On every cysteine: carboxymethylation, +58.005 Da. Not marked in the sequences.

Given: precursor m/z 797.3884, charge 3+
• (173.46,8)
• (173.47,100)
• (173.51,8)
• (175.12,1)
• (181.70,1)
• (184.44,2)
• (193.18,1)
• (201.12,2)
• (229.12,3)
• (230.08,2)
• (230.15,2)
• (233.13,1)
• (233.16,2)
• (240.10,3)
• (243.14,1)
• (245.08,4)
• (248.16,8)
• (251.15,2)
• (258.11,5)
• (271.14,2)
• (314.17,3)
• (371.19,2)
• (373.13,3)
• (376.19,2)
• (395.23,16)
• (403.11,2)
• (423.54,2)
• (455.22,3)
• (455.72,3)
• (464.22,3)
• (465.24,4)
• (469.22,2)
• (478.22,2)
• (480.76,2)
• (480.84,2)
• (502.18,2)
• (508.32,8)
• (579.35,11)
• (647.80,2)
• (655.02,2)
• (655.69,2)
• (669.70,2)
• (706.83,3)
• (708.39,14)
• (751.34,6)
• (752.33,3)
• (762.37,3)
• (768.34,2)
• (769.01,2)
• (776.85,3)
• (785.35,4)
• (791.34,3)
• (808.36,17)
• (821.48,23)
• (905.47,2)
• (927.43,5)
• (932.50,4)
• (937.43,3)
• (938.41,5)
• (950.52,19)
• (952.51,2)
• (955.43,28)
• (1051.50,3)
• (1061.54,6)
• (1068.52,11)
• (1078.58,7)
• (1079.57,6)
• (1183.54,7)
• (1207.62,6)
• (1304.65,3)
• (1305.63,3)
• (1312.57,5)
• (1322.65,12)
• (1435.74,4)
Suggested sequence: LHDVNGDGFLDEQELEALFTK
Match confidence: 99%
Formula: C106H160N26O37; Monoisotopic mass: 2389.1438 Da; Mass error: -0.2 ppm; Matched intensity: 63%; Precursor neutral mass: 2389.143 Da; Residues whose order the peaks leave open: L1-H2, D3-V4, N5-D7, T20-K21
Matched peaks:
LD-CO internal 201.12
LD internal 229.12
GDG internal 230.08
y2-H2O 230.15
b4^2+ 233.13
EQ-H2O internal 240.10
DE internal 245.08
y2 248.16
b2 251.15
EQ internal 258.11
LEA internal 314.17
QEL internal 371.19
DEQ internal 373.13
FLD internal 376.19
y3 395.23
b4 465.24
b9-H2O^2+ 469.22
b9^2+ 478.22
DEQE internal 502.18
y4 508.32
y5 579.35
b12-H2O^2+ 647.80
y6 708.39
b7 751.34
b14-NH3^2+ 776.85
b14^2+ 785.35
b8-NH3 791.34
b8 808.36
y7 821.48
a9 927.43
y8-H2O 932.50
b9-H2O 937.43
b9-NH3 938.41
y8 950.52
b9 955.43
b10-NH3 1051.50
y9-NH3 1061.54
b10 1068.52
y9 1078.58
b11 1183.54
y10 1207.62
y11-H2O 1304.65
y11-NH3 1305.63
b12 1312.57
y11 1322.65
y12 1435.74

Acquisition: The specimen is from Sus scrofa. The sample: material: vocal fold; treatment: native (not decellularized). Digestion was done with trypsin. The mass spectrometer used for acquisition was Orbitrap Fusion.